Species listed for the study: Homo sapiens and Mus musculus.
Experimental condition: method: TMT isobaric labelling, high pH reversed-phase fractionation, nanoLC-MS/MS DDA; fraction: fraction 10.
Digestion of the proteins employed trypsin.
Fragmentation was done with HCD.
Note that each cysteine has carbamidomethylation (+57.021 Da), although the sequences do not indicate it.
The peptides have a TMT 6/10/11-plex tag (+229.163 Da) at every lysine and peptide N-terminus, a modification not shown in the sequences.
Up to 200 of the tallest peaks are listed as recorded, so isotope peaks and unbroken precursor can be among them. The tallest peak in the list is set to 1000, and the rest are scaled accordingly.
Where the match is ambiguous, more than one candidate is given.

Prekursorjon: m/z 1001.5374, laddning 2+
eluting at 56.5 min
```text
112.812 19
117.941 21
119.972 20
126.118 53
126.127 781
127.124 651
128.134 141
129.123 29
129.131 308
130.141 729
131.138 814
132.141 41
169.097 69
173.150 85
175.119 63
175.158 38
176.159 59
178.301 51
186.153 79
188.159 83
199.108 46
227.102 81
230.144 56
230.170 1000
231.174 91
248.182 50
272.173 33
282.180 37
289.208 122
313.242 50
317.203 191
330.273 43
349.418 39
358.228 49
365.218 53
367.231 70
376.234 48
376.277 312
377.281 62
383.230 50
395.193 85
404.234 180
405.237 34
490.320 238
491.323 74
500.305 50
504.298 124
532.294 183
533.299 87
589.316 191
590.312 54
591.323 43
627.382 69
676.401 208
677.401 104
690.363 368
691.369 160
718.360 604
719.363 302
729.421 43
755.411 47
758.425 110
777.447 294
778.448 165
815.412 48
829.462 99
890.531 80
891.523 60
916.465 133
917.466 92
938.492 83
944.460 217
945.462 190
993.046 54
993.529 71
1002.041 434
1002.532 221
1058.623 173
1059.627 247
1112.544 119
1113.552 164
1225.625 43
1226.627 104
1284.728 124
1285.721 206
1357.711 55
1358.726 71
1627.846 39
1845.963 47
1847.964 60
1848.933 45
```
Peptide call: SSQGEPEPAITWNK
Match confidence: 99%
Modifications: only the fixed ones
Monoisotopic mass: 2001.0573 Da
Mass error: +1.5 ppm
Matched intensity: 76%
Precursor neutral mass: 2001.060 Da
Peptide ends: one end was not made by the enzyme
Residues whose order the peaks leave open: P8-A9
Interpreted peaks: 376.28 y1; 490.32 y2; 676.40 y3; 777.45 y4; 890.53 y5; 1058.62 y7; 1284.73 y9; 317.20 b1; 404.23 b2; 532.29 b3; 589.32 b4; 718.36 b5; 815.41 b6; 944.46 b7; 1112.54 b9; 1225.63 b10; 289.21 a1; 504.30 a3; 690.36 a5; 916.47 a7; 169.10 PA internal; 199.11 EP-CO internal; 227.10 EP internal; 282.18 PAI internal; 383.23 PAIT internal; 395.19 PEPA internal; 230.17 whole tag; 126.12 reporter; 126.13 reporter; 127.12 reporter; 128.13 reporter; 129.13 reporter; 130.14 reporter; 131.14 reporter; 132.14 reporter 13C; 231.17 whole tag 13C; 377.28 y1 13C; 405.24 b2 13C; 491.32 y2 13C; 533.30 b3 13C; 677.40 y3 13C; 691.37 a5 13C; 719.36 b5 13C; 778.45 y4 13C; 917.47 a7 13C; 945.46 b7 13C; 1113.55 b9 13C